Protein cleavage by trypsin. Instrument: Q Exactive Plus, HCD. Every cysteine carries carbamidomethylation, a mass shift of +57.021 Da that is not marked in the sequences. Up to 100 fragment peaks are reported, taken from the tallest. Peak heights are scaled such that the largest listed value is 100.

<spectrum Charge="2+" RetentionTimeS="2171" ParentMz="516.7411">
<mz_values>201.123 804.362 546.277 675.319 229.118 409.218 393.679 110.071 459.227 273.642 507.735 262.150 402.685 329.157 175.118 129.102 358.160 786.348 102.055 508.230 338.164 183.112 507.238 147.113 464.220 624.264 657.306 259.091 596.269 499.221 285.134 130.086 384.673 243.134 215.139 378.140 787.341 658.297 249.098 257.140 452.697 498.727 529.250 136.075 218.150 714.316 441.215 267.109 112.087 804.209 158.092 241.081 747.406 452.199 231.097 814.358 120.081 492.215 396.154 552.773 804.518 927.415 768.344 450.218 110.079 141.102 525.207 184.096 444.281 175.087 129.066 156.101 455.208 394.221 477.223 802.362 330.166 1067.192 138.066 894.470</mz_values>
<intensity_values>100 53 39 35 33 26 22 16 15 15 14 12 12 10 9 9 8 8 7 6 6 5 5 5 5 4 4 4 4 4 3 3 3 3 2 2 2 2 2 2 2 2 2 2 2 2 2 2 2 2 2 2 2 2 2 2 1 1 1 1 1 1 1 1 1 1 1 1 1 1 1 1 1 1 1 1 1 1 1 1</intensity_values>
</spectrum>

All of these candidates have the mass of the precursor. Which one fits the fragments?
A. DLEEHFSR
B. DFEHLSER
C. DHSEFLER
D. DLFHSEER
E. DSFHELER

Candidate A.

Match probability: 0.99
Identified fragments:
mz,ion
175.118,y1
262.150,y2
409.218,y3
546.277,y4
273.642,y4^2
675.319,y5
338.164,y5^2
804.362,y6
402.685,y6^2
459.227,y7^2
229.118,b2
358.160,b3
624.264,b5
158.092,y1-17
529.250,y4-17
657.306,y5-18
658.297,y5-17
329.157,y5-18^2
786.348,y6-18
787.341,y6-17
393.679,y6-18^2
450.218,y7-18^2
201.123,a2
330.166,a3
596.269,a5
507.735,precursor-18^2
508.230,precursor-17^2
215.139,int. LE-28
231.097,int. EE-28
241.081,int. EE-18
243.134,int. LE
249.098,int. EH-18
257.140,int. HF-28
259.091,int. EE
267.109,int. EH
285.134,int. HF
378.140,int. EEH-18
396.154,int. EEH
102.055,imm. E
110.071,imm. H
112.087,imm. R-17
120.081,imm. F